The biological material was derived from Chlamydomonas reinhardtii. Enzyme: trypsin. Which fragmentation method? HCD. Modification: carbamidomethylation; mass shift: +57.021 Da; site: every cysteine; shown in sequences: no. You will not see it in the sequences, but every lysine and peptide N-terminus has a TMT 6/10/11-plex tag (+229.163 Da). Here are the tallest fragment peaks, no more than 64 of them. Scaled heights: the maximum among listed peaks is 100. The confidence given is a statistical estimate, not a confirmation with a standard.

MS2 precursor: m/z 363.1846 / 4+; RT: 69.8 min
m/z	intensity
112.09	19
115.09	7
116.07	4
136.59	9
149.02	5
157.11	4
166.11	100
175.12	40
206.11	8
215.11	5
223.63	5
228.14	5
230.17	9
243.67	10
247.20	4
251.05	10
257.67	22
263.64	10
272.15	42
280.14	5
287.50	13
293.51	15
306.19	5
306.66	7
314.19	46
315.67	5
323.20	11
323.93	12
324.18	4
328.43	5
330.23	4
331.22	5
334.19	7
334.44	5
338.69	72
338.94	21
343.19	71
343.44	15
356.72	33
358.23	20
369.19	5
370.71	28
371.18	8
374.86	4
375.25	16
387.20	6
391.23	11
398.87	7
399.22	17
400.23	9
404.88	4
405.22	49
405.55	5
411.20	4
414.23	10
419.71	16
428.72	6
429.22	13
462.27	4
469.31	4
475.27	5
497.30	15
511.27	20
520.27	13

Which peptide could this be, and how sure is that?
QRPES(+79.97)PDRR
ID confidence: high

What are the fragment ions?
166.11 y2 2+, 338.69 p-H3PO4 4+, 405.22 b5-H3PO4 2+, 314.19 y2-NH3, 272.15 y4 2+, 175.12 y1, 370.71 b4 2+, 257.67 b2 2+, 338.94 p-H3PO4 4+ isotope, 511.27 b7-H3PO4 2+, 358.23 b1, 112.09 imm R-NH3, 419.71 y7-H3PO4 2+, 497.30 b2-NH3, 429.22 y3-NH3, 263.64 y4-NH3 2+, 230.17 tag ion, 371.18 y6-H3PO4 2+, 306.66 y5-H3PO4 2+, 306.19 b3 2+, 331.22 y2, 223.63 y3 2+, 215.11 y3-NH3 2+, 369.19 int. PDR, 330.23 a1, 157.11 y1-H2O